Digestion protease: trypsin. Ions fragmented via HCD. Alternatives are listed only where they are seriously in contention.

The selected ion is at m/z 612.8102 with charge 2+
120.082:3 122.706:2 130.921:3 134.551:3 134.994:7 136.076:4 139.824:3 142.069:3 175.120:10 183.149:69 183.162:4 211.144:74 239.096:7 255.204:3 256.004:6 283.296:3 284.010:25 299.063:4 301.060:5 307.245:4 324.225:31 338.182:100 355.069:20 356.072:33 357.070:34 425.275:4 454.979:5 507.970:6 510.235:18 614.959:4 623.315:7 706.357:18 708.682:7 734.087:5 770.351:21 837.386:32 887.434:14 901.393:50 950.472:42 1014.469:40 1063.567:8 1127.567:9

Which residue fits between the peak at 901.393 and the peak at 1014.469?
That is a gap of 113.076, so it matches leucine or isoleucine (L/I) (residue mass 113.084).

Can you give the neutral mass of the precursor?
Taking the proton mass 1.00728 off the m/z and then multiplying by 2 gives 1223.606 Da.

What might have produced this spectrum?
  PLLMM[Oxidation]LGDYR (secure, 99%)

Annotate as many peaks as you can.
338.182 y2, 211.144 b2, 183.149 a2, 901.393 y7, 950.472 y8-CH4SO, 1014.469 y8, 324.225 b3, 770.351 y6, 510.235 y4, 706.357 y6-CH4SO, 887.434 b8, 175.120 y1, 1127.567 y9, 1063.567 y9-CH4SO, 623.315 y5, 136.076 immonium Y

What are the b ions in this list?
b2, b3 and b8.

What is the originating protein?
Transformation/transcription domain-associated protein (TRRAP, Q9Y4A5), residues 1429 to 1438.